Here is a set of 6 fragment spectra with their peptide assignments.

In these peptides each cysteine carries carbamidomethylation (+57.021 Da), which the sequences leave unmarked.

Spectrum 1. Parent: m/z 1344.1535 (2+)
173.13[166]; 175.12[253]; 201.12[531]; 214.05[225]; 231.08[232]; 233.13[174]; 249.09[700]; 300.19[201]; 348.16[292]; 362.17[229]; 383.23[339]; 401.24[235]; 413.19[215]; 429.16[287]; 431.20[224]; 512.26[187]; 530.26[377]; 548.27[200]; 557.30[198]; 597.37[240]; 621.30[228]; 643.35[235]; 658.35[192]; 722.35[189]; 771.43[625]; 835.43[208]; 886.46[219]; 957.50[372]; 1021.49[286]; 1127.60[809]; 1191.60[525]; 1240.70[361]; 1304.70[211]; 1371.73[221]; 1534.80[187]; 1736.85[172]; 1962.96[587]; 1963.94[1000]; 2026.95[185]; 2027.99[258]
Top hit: SLVTM(+15.99)LPESDYMLGLADLTGELM(+15.99)R, probability 0.99
Modifications: oxidation on M5 and oxidation on M23; Calculated monoisotopic mass: 2686.2904 Da; Precursor error: +0.8 ppm; Share of listed intensity explained: 65%; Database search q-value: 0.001
Fragment annotation: 175.12 y1+ | 621.30 y5+ | 722.35 y6+ | 835.43 y7+ | 1021.49 y9+ | 1191.60 y11+ | 1304.70 y12+ | 2026.95 y18+ | 201.12 b2+ | 300.19 b3+ | 401.24 b4+ | 548.27 b5+ | 557.30 y5-CH4SO+ | 658.35 y6-CH4SO+ | 771.43 y7-CH4SO+ | 886.46 y8-CH4SO+ | 957.50 y9-CH4SO+ | 1127.60 y11-CH4SO+ | 1371.73 y13-CH4SO+ | 1534.80 y14-CH4SO+ | 1736.85 y16-CH4SO+ | 383.23 b4-H2O+ | 530.26 b5-H2O+ | 643.35 b6-H2O+ | 173.13 a2+ | 348.16 int VTM(+15.99) | 362.17 int TM(+15.99)L | 429.16 int PESD

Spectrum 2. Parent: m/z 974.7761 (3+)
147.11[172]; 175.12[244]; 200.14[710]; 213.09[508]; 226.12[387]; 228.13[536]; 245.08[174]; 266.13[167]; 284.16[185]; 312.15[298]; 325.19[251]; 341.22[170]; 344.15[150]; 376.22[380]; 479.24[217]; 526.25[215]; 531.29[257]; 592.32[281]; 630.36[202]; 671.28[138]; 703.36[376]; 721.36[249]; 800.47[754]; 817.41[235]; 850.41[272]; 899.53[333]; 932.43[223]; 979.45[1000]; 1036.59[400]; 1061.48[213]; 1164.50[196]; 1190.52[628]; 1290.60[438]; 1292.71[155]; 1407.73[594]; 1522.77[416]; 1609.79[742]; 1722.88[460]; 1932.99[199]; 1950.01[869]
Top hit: HQAAALEEEPDVVDEVEEDNPTETQK, probability 0.99
Modifications: none; Calculated monoisotopic mass: 2921.3050 Da; Precursor error: +0.5 ppm; Share of listed intensity explained: 38%; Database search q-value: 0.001
Fragment annotation: 147.11 y1+ | 376.22 y3+ | 703.36 y6+ | 817.41 y7+ | 932.43 y8+ | 1061.48 y9+ | 1190.52 y10+ | 266.13 b2+ | 479.24 b5+ | 592.32 b6+ | 721.36 b7+ | 850.41 b8+ | 979.45 b9+ | 1290.60 b12+ | 312.15 int PDV | 344.15 int VDE | 526.25 int PDVVD

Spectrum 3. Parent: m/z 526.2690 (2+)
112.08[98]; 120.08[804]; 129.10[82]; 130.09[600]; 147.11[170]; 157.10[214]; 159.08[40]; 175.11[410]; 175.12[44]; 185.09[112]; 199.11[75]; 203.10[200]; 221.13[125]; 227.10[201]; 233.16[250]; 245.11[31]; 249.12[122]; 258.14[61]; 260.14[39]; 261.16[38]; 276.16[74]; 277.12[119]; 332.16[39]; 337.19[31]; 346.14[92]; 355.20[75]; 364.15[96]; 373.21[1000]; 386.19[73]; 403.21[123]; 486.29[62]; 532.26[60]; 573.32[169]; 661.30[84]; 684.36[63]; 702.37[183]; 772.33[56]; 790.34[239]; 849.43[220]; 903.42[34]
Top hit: TTFESLPEK, probability 0.99
Modifications: none; Calculated monoisotopic mass: 1050.5233 Da; Precursor error: +0.1 ppm; Share of listed intensity explained: 78%; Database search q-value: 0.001
Fragment annotation: 147.11 y1+ | 276.16 y2+ | 373.21 y3+ | 486.29 y4+ | 573.32 y5+ | 702.37 y6+ | 849.43 y7+ | 203.10 b2+ | 129.10 y1-H2O+ | 130.09 y1-NH3+ | 258.14 y2-H2O+ | 355.20 y3-H2O+ | 684.36 y6-H2O+ | 185.09 b2-H2O+ | 332.16 b3-H2O+ | 175.11 a2+ | 199.11 int PE-CO | 221.13 int TF-CO | 227.10 int PE | 249.12 int TF | 277.12 int FE | 346.14 int FES-H2O | 364.15 int FES | 120.08 Imm-F

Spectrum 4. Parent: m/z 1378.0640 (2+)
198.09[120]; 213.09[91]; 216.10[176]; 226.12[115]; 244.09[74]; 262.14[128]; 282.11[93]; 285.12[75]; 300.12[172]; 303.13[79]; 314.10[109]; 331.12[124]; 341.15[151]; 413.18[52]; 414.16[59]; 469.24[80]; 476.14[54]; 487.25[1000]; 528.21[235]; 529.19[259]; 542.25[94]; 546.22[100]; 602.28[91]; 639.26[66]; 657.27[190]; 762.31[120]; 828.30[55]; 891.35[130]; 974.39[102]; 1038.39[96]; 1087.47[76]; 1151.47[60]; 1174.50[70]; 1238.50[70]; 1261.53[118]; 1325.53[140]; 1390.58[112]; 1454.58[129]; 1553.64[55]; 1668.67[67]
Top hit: QSSQDPDSLEDVESSLM(+15.99)ECDPQDK, probability 0.99
Modifications: oxidation on M17; Calculated monoisotopic mass: 2754.1120 Da; Precursor error: +0.5 ppm; Share of listed intensity explained: 96%; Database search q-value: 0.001
Fragment annotation: 262.14 y2+ | 487.25 y4+ | 602.28 y5+ | 762.31 y6+ | 891.35 y7+ | 1038.39 y8+ | 1151.47 y9+ | 1238.50 y10+ | 1325.53 y11+ | 1454.58 y12+ | 1553.64 y13+ | 1668.67 y14+ | 216.10 b2+ | 303.13 b3+ | 546.22 b5+ | 469.24 y4-H2O+ | 974.39 y8-CH4SO+ | 1087.47 y9-CH4SO+ | 1174.50 y10-CH4SO+ | 1261.53 y11-CH4SO+ | 1390.58 y12-CH4SO+ | 198.09 b2-H2O+ | 285.12 b3-H2O+ | 413.18 b4-H2O+ | 414.16 b4-NH3+ | 528.21 b5-H2O+ | 529.19 b5-NH3+ | 828.30 b8-NH3+ | 213.09 int DP | 226.12 int PQ | 244.09 int QD | 282.11 int PDS-H2O | 300.12 int PDS | 331.12 int SQD | 341.15 int QDP | 542.25 int PDSLE | 657.27 int PDSLED

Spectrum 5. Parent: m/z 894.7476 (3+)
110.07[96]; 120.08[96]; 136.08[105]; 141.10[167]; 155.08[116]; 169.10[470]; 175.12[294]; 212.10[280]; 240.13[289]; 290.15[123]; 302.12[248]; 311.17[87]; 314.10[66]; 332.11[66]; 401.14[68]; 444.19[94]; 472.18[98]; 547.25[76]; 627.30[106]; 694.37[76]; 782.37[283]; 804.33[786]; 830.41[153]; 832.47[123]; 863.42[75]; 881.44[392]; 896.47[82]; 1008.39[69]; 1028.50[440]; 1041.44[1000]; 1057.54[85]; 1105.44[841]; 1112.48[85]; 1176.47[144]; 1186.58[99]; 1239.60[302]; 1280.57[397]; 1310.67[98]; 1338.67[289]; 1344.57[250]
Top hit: DSELTVHVFPNVPAAPGM(+15.99)PCAGEDR, probability 0.99
Modifications: oxidation on M18; Calculated monoisotopic mass: 2681.2214 Da; Precursor error: -0.2 ppm; Share of listed intensity explained: 89%; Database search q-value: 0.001
Fragment annotation: 175.12 y1+ | 290.15 y2+ | 547.25 y5+ | 804.33 y7+ | 1008.39 y9+ | 1105.44 y10+ | 1176.47 y11+ | 1344.57 y13+ | 332.11 b3+ | 782.37 b7+ | 881.44 b8+ | 1028.50 b9+ | 1239.60 b11+ | 1338.67 b12+ | 1041.44 y10-CH4SO+ | 1112.48 y11-CH4SO+ | 1280.57 y13-CH4SO+ | 314.10 b3-H2O+ | 627.30 b6-H2O+ | 863.42 b8-H2O+ | 1310.67 a12+ | 141.10 int PA-CO | 155.08 int PG | 169.10 int PA | 212.10 int PN | 240.13 int PAA | 302.12 int PGM(+15.99) | 311.17 int PNV | 110.07 Imm-H | 120.08 Imm-F

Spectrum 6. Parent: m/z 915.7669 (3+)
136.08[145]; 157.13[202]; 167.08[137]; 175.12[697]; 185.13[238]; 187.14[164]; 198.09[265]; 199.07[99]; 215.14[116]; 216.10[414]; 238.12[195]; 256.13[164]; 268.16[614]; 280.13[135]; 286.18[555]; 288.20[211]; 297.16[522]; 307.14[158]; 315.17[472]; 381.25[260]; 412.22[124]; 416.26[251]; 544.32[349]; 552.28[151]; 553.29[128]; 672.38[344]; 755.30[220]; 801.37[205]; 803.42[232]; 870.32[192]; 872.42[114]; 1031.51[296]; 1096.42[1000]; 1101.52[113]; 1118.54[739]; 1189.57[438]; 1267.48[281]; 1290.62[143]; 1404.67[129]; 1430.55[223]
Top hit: QSVPSAPTVNSGSENTASNNMQQQIR, probability 0.99
Modifications: none; Calculated monoisotopic mass: 2744.2784 Da; Precursor error: +0.2 ppm; Share of listed intensity explained: 56%; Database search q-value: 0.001
Fragment annotation: 175.12 y1+ | 288.20 y2+ | 416.26 y3+ | 544.32 y4+ | 672.38 y5+ | 803.42 y6+ | 1031.51 y8+ | 1118.54 y9+ | 1189.57 y10+ | 1290.62 y11+ | 1404.67 y12+ | 216.10 b2+ | 315.17 b3+ | 412.22 b4+ | 1101.52 y9-NH3+ | 198.09 b2-H2O+ | 199.07 b2-NH3+ | 297.16 b3-H2O+ | 552.28 b6-H2O+ | 238.12 int PSA-H2O | 256.13 int PSA

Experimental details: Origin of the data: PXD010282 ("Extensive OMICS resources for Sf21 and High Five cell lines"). Species listed for the study: Spodoptera frugiperda and Trichoplusia ni. enzyme=trypsin. Peaks come from MaxQuant's processed lists, in which most multiply charged fragments are given as 1+.